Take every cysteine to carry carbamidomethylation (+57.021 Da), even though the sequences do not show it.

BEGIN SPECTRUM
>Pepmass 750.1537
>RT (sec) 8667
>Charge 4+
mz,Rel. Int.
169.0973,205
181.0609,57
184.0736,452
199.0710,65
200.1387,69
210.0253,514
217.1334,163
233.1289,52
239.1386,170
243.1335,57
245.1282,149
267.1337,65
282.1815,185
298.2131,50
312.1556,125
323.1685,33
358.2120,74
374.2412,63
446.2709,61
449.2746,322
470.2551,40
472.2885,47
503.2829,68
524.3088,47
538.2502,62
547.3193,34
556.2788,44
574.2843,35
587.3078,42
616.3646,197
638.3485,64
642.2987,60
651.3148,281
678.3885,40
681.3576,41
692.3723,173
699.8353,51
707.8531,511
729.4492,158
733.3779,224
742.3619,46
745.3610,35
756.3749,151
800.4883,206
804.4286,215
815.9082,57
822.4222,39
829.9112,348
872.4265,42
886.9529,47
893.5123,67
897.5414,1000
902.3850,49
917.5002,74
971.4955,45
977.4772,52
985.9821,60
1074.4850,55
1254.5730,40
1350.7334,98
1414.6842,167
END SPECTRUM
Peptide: YDKNTDSHLINLPFLESLPAILENIK (confidence 90%)
Calculated mass: 2996.5859 Da | Precursor mass error: -0.1 ppm | Matched intensity: 61% | Bond coverage: 11 of 25 | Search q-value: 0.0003 | Species: Salmo salar
Ion assignments: internal PA (169.0973), internal PF-CO (217.1334), internal LE (243.1335), internal PF (245.1282), internal LPA (282.1815), internal AIL (298.2131), internal LPF (358.2120), y3 (374.2412), y8(2+) (449.2746), y4 (503.2829), internal PAILE (524.3088), internal PFLES (574.2843), y5 (616.3646), internal PAILEN (638.3485), b11-H2O(2+) (642.2987), b11(2+) (651.3148), b12(2+) (707.8531), y6 (729.4492), b19(3+) (733.3779), b13(2+) (756.3749), y7 (800.4883), b14(2+) (829.9112), y8 (897.5414), b17-NH3(2+) (985.9821), b9 (1074.4850), b12 (1414.6842)

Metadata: Sampled organism(s): Salmo salar. Proteins were proteolysed with trypsin. Spectra from Q Exactive.